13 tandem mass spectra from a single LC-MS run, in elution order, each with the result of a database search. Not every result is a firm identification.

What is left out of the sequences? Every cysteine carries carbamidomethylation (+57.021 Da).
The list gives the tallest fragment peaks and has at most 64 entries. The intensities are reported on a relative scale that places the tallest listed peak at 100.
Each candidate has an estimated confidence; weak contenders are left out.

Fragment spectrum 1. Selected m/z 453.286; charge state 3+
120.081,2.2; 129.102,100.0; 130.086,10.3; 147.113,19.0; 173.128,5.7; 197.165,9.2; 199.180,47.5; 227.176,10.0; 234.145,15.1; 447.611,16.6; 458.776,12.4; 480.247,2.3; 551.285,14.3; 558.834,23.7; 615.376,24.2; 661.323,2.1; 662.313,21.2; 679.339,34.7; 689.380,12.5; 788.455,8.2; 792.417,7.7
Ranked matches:
1. KLSLKVNEVLSK (very high)
Peak annotations: y1-H2O (129.10), y11++ (615.38), y10++ (558.83), y1 (147.11), p-NH3+++ (447.61), y2 (234.15), y6 (689.38), y8++ (458.78), y1-NH3 (130.09), y7 (788.46)

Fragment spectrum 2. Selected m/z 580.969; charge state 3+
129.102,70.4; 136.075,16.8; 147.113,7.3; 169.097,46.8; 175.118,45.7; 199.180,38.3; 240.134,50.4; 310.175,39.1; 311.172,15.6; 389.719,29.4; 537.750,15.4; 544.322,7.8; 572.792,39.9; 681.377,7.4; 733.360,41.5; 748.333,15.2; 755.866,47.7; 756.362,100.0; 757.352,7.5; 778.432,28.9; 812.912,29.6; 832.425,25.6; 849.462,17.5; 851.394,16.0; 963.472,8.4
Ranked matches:
1. NYLRGEVMPHLQQR (high)
Peak annotations: y1 (175.12), b6 (733.36), y6++ (389.72), y6 (778.43), b7 (832.43), immonium Y (136.08), b8 (963.47), y4 (544.32), y5 (681.38)

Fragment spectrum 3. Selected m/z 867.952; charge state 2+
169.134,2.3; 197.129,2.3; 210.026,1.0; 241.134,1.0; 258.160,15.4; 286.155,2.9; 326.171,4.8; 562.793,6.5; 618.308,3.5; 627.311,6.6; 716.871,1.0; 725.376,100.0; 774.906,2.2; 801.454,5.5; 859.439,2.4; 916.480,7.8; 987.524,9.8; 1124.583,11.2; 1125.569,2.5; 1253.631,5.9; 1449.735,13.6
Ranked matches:
1. WVPVEHADSNAGLLAR (high)
Peak annotations: y14++ (725.38), a2 (258.16), y14 (1449.74), y11 (1124.58), y10 (987.52), y9 (916.48), y12++ (627.31), y11++ (562.79), y12 (1253.63), y8 (801.45), PVE internal (326.17), y12-H2O++ (618.31), b2 (286.16), p-NH3++ (859.44), VP-CO internal (169.13), VP internal (197.13), y15++ (774.91), y14-NH3++ (716.87)

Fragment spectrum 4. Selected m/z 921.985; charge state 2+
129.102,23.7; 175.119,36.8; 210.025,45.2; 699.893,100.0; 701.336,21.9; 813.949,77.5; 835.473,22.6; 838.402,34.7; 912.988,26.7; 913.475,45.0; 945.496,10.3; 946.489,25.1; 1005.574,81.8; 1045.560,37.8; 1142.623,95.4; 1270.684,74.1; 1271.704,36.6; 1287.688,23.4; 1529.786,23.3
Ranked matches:
1. TDLDKGAHGITAFIVER (high)
Peak annotations: y13++ (699.89), y10 (1142.62), y9 (1005.57), y15++ (813.95), y12 (1270.68), p-NH3++ (913.48), y1 (175.12), b8 (838.40), p-H2O++ (912.99), y7 (835.47), b7 (701.34)

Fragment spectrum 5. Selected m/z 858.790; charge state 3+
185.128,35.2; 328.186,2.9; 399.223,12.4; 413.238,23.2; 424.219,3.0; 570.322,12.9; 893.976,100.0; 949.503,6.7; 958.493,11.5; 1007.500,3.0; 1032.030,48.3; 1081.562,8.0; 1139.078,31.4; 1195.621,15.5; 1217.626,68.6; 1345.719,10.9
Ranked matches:
1. AIIDVFEPGSTVKPISMSAALQSGR (moderate)
2. AIIDVFEPGSTVKPLSMSAALQSGR (very low)
I/L variants: identical fragment masses.
Peak annotations (top candidate): y18++ (893.98), y12 (1217.63), y20++ (1032.03), b2 (185.13), y22++ (1139.08), b4 (413.24), y23++ (1195.62), PGSTVK internal (570.32), y19++ (958.49), y13 (1345.72), y21++ (1081.56), IDV internal (328.19)

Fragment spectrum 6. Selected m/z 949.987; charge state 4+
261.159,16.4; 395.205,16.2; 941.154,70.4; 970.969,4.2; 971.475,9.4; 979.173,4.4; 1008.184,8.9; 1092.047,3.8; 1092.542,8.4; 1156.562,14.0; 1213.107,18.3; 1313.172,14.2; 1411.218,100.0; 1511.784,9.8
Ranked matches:
1. IFTEEGVSIPVTVIEIEPNRVTQFKTEETDGYR (high)
Peak annotations: y24++ (1411.22), y24+++ (941.15), y20++ (1213.11), b2 (261.16), y3 (395.21), y22++ (1313.17), y19++ (1156.56), y16++ isotope (971.48), y18++ isotope (1092.54), y16++ (970.97), y18++ (1092.05)

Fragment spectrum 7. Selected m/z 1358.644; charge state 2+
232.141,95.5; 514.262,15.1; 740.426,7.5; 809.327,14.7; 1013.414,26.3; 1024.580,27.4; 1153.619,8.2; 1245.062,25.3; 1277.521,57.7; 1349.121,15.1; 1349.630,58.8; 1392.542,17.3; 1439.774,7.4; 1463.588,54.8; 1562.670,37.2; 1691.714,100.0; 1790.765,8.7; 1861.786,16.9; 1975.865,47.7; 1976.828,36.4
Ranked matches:
1. LLKDNGVNAVEVADYTGFAEMMDGR selected as M+1 (high)
Peak annotations: y15 (1691.71), y2 (232.14), p-NH3++ (1349.63), y11 (1277.52), y13 (1463.59), y18 (1975.87), y14 (1562.67), b10 (1024.58), y9 (1013.41), y23++ (1245.06), y12 (1392.54), y17 (1861.79), p-H2O++ (1349.12), y7 (809.33), y16 (1790.77), b11 (1153.62), b7 (740.43)

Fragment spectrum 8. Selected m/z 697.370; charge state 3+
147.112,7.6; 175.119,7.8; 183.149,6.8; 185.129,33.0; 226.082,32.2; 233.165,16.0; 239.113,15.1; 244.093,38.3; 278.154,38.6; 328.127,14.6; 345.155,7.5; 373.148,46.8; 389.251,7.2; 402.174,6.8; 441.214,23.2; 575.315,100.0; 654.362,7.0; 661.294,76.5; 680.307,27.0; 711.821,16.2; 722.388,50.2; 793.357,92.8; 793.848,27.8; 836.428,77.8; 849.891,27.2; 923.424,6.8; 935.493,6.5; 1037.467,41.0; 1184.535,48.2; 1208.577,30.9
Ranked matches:
1. LAVTWTPIGTDVNFGEITR (low)
2. LAVTWTPLGTDVNFGEITR (low)
I/L variants: identical fragment masses.
Peak annotations (top candidate): y5 (575.32), y7 (836.43), y6 (722.39), b2 (185.13), y11 (1208.58), y1 (175.12), y3 (389.25), b6-H2O (654.36), y8 (935.49)

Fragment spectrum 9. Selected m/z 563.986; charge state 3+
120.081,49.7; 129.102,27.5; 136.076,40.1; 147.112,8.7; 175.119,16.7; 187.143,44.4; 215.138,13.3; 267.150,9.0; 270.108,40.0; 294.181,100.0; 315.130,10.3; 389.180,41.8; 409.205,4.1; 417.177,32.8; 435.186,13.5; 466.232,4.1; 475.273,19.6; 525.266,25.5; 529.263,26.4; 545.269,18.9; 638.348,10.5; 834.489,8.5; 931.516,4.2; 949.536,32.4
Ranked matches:
1. TIANEIVPTILGSSFK (low)
2. TLANEIVPTILGSSFK (low)
I/L variants: identical fragment masses.
Peak annotations (top candidate): y2 (294.18), immonium F (120.08), a2 (187.14), y9 (949.54), y1-H2O (129.10), b5 (529.26), y5 (525.27), y9++ (475.27), b2 (215.14), y6 (638.35), ANE internal (315.13), y1 (147.11), y9-H2O (931.52)

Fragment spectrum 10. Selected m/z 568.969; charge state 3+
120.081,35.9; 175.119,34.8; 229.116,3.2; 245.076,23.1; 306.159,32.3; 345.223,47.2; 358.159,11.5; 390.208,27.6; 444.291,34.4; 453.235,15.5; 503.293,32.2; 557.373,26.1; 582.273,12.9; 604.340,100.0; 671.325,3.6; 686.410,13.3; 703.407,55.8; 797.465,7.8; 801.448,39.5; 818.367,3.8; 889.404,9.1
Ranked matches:
1. QVQDAFEALVTLTNR (very high)
Peak annotations: y5 (604.34), y6 (703.41), immonium F (120.08), y1 (175.12), y4 (503.29), y3 (390.21), b8 (889.40), b7 (818.37)

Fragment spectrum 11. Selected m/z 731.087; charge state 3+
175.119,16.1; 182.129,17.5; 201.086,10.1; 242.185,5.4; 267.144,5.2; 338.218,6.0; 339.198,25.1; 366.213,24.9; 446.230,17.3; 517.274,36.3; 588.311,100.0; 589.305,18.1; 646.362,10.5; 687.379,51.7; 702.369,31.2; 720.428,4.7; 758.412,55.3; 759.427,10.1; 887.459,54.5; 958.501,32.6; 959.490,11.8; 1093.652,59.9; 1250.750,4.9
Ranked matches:
1. IKLPGGLLLAEQAEAVAAAAER (high)
Peak annotations: y6 (588.31), y8 (758.41), y9 (887.46), y7 (687.38), y5 (517.27), y10 (958.50), y4 (446.23), y1 (175.12), AE internal (201.09), b2 (242.19)

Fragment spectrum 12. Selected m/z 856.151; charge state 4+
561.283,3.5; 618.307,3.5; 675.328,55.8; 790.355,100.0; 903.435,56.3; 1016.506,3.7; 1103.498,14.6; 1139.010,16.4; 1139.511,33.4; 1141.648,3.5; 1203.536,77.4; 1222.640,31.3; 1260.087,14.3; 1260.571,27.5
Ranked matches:
1. FTEGAFKDWGYEVARDEFGAELLDGGPWMK (high)
Peak annotations: y7 (790.36), b21++ (1203.54), y8 (903.44), y6 (675.33), b10 (1139.51), b20++ (1139.01), b19++ (1103.50), b22++ (1260.09), y9 (1016.51), y4 (561.28), y5 (618.31)

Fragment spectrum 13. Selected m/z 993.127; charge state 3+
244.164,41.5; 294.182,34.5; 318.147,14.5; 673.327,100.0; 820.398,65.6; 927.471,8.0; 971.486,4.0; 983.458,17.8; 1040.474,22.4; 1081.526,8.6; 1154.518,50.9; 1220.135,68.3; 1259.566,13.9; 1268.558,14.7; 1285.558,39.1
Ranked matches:
1. FIWGTFADADGSPITIMNGYFPQGESR (high)
Peak annotations: y6 (673.33), y7 (820.40), y10 (1154.52), y11 (1285.56), y9 (1040.47), y8 (983.46), b12 (1268.56)

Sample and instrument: Species sampled: Pseudomonas putida KT2440. The sample: strain: PaW85 (KT2440 isogenic); material: whole cells; genotype: truA deletion; medium: M9 glucose + casamino acids; time: mid-log phase. Enzyme: trypsin. MS/MS acquired on LTQ Orbitrap XL.